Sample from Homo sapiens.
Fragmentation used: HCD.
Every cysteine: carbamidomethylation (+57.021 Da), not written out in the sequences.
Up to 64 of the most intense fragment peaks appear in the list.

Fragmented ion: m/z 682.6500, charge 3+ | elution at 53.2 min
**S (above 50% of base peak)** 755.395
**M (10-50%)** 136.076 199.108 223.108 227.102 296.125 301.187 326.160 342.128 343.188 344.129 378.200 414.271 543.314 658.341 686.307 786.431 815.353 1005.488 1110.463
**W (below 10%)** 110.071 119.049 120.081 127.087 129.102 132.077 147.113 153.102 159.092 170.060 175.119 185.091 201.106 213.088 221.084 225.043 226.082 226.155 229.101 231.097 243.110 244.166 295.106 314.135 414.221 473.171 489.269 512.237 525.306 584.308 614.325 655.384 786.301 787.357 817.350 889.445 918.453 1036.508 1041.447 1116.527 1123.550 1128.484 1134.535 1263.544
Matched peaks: 129.102 is y1-H2O, 136.076 is Imm-Y, 147.113 is y1, 159.092 is Imm-W, 185.091 is int PD-CO, 199.108 is int EP-CO, 201.106 is int PM-CO, 213.088 is int PD, 226.155 is y2-H2O, 227.102 is int EP, 229.101 is int PM, 244.166 is y2, 296.125 is int PES-H2O, 301.187 is y3, 314.135 is int PES, 326.160 is b2-NH3, 342.128 is int DEP, 343.188 is b2, 344.129 is int PMD, 378.200 is y7²⁺, 414.271 is y4, 473.171 is int PMDE, 512.237 is int PDEIG, 525.306 is y5-H2O, 543.314 is y5, 658.341 is y6, 686.307 is b5, 755.395 is y7, 787.357 is a6, 815.353 is b6, 918.453 is y8, 1005.488 is y9, 1041.447 is b8, 1110.463 is b9-H2O, 1116.527 is y10-H2O, 1128.484 is b9, 1134.535 is y10
Peptide: WRPMDEPESYPDEIGPK
Certainty: almost certain
Not ruled out: n/a
Molecular formula: C91H132N22O30S | Monoisotopic mass: 2044.9200 Da | Precursor error: +4.0 ppm | Intensity explained: 82% | Backbone bonds with an ion: 13 of 16 | Organism: Homo sapiens | Neutral mass: 2044.928 Da